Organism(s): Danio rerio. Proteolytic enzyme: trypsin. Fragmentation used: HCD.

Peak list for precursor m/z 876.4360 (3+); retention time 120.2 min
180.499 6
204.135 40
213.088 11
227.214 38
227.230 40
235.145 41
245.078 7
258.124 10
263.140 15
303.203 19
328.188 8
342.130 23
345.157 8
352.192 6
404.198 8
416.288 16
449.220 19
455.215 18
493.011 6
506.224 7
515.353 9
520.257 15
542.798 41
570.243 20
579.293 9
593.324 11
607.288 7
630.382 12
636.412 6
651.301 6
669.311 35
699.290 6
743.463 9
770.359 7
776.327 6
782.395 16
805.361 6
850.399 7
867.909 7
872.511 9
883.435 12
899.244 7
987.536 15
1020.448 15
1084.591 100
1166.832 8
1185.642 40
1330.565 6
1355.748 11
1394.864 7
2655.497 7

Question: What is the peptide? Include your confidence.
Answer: YVWASSEGGTFSGITPDEIDVIVGK (very strong)

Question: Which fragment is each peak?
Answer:
ion	m/z
y10	1084.591
a2	235.145
y10²⁺	542.798
y11	1185.642
y2	204.135
int. PDEIDV	669.311
int. PDE	342.130
int. PDEID	570.243
b3	449.220
y3	303.203
int. PDEI	455.215
y4	416.288
b2	263.140
b10-H2O	1020.448
y9	987.536
b4	520.257
y6	630.382
y11²⁺	593.324
int. PD	213.088
y13	1355.748
int. WA	258.124
y8	872.511
a5	579.293
y5	515.353
y7	743.463
int. WAS	345.157
int. IDV	328.188
int. DE	245.078
b5	607.288
b7-H2O	805.361

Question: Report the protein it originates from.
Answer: Profilin (pfn2a, Q7ZVJ0), residues 29 to 53.

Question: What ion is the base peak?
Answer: You are looking at y10 at m/z 1084.591, which corresponds to the last 10 residues (PDEIDVIVGK), charge 1+.